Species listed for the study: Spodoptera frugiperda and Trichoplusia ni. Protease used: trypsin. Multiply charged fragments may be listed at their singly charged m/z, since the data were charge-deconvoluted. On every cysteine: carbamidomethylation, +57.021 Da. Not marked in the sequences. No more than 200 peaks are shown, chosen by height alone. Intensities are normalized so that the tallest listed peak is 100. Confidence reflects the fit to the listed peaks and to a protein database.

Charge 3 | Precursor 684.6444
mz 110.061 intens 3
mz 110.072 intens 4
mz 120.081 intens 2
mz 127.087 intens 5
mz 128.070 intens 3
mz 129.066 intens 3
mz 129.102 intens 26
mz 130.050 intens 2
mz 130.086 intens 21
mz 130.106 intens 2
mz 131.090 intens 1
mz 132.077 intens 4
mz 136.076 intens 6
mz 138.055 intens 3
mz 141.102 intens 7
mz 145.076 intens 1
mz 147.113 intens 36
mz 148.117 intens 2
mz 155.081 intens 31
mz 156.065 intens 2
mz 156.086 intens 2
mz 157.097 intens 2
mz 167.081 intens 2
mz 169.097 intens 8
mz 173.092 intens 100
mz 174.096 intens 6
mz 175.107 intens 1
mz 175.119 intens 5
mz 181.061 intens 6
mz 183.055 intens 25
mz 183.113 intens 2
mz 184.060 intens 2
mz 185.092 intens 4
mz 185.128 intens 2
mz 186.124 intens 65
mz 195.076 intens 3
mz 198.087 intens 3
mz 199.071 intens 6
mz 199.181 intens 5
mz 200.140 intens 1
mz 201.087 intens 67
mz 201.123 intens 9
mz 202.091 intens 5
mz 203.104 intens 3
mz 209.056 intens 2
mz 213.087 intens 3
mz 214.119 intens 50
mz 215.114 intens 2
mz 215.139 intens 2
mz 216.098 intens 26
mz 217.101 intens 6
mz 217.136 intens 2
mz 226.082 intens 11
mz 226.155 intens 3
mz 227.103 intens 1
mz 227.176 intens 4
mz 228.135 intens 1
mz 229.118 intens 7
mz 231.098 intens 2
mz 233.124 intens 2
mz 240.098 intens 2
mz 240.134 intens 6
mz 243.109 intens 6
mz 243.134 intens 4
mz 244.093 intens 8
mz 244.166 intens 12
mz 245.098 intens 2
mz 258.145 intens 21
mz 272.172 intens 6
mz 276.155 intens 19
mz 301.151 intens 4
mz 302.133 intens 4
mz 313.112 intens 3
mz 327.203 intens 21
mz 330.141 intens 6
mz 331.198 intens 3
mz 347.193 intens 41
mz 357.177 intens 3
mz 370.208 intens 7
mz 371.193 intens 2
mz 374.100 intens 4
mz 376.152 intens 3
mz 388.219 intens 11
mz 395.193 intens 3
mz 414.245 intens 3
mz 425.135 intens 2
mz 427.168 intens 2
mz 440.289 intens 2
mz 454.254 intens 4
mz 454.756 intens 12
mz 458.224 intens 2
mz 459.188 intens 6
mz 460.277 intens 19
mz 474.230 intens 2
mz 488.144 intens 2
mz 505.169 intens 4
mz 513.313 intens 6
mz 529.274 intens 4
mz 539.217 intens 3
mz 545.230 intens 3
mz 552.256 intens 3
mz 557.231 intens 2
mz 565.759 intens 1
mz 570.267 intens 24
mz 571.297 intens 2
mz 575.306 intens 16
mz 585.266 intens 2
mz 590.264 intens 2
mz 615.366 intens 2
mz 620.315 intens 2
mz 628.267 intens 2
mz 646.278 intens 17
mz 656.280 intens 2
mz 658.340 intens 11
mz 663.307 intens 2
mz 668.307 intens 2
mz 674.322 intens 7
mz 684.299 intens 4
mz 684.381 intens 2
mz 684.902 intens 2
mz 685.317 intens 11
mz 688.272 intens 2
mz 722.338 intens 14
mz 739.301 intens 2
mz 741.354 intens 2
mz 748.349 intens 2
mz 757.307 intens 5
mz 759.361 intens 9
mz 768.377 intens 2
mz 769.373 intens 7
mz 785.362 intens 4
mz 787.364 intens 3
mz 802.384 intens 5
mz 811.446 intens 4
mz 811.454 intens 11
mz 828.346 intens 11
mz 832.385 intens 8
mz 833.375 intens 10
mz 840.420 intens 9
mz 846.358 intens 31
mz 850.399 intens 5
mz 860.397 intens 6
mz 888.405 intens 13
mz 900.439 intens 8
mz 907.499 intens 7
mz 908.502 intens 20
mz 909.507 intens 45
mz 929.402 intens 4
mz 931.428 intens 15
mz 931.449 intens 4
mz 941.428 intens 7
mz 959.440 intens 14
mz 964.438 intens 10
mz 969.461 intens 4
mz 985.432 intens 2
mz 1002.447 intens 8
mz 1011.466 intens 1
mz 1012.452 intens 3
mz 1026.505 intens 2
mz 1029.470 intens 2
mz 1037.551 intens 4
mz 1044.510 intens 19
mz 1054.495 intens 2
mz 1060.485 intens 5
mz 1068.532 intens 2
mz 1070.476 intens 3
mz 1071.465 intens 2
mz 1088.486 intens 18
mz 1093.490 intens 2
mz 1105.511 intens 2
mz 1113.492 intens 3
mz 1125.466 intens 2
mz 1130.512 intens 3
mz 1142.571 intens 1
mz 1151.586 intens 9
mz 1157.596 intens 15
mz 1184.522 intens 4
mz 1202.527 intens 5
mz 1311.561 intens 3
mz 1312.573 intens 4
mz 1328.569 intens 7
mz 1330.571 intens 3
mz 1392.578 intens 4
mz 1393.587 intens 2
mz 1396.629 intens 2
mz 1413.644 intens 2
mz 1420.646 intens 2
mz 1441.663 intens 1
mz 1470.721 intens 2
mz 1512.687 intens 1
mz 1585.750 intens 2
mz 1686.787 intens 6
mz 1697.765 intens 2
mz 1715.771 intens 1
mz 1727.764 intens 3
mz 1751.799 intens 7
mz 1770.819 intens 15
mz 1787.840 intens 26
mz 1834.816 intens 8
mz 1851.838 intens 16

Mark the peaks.
a2 (173.092) | b2 (201.087) | y3 (347.193) | y1 (147.113) | b8 (846.358) | y16-CH4SO (1787.840) | y1-H2O (129.102) | y2-H2O (258.145) | y1-NH3 (130.086) | y4 (460.277) | y2 (276.155) | b10 (1088.486) | y16 (1851.838) | y5 (575.306) | y6 (722.338) | b9 (959.440) | b8-H2O (828.346) | y6-CH4SO (658.340) | y8 (964.438) | y7-NH3 (833.375) | y16-NH3 (1834.816) | y7-H2O (832.385) | y8-CH4SO (900.439) | b9-H2O (941.428) | a2 isotope (174.096) | y15-CH4SO (1686.787) | b11 (1202.527) | b2 isotope (202.091) | a10 (1060.485) | y7 (850.399) | b11-H2O (1184.522) | b12-H2O (1312.573) | a9 (931.449) | b3 (302.133) | NQM[Oxidation]D internal (505.169) | b10-H2O (1070.476) | M[Oxidation]DI internal (376.152) | LEN internal (357.177) | TTDR internal (474.230) | b10-NH3 (1071.465) | y13-CH4SO (1470.721) | y9 (1093.490) | y14-CH4SO (1585.750) | y1-H2O isotope (130.106) | y1 isotope (148.117) | y1-NH3 isotope (131.090) | y10-CH4SO (1142.571)

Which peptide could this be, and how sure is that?
  AETTDRGDLENQM[Oxidation]DIAEK (prob. 99%)

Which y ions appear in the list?
y1, y2, y3, y4, y5, y6, y7, y8, y9 and y16.